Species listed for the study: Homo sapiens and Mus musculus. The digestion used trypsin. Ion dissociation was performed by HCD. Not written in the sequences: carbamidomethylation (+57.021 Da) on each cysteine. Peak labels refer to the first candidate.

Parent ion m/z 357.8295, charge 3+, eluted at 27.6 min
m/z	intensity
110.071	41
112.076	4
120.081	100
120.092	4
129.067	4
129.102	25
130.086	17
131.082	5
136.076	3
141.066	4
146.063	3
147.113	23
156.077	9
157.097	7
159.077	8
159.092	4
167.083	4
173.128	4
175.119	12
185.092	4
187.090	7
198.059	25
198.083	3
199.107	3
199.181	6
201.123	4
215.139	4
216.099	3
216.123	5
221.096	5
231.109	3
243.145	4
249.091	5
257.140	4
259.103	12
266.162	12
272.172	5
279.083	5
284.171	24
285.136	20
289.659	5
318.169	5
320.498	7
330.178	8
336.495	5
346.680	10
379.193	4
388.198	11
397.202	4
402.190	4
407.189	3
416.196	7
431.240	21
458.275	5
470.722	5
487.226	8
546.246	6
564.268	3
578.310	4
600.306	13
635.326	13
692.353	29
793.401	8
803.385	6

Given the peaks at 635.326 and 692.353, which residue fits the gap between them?
That is a gap of 57.027, so it matches glycine (G) (residue mass 57.021).

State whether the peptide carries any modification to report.
The answer is yes: oxidation on M2.

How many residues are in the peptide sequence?
9 residues.

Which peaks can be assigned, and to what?
110.071 = imm H | 120.081 = imm F | 129.102 = y1-18 | 130.086 = y1-17 | 131.082 = int TG-28 | 141.066 = int TG-18 | 147.113 = y1 | 159.077 = int TG | 216.099 = int TGG | 216.123 = y3^2 | 221.096 = int M(+15.99)T-28 | 249.091 = int M(+15.99)T | 257.140 = int FH-28 | 266.162 = y2-18 | 279.083 = b2 | 284.171 = y2 | 285.136 = int FH | 289.659 = y4^2 | 318.169 = y5^2 | 336.495 = precursor-64^3 | 346.680 = y6^2 | 388.198 = y7-18^2 | 397.202 = y7^2 | 431.240 = y3 | 470.722 = y8^2 | 578.310 = y4 | 635.326 = y5 | 692.353 = y6 | 793.401 = y7

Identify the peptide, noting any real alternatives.
- MM(+15.99)TGGFFHK (90%)
- M(+15.99)MTGGFFHK (10%)

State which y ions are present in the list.
y1, y2, y3, y4, y5, y6, y7 and y8.

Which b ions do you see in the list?
b2.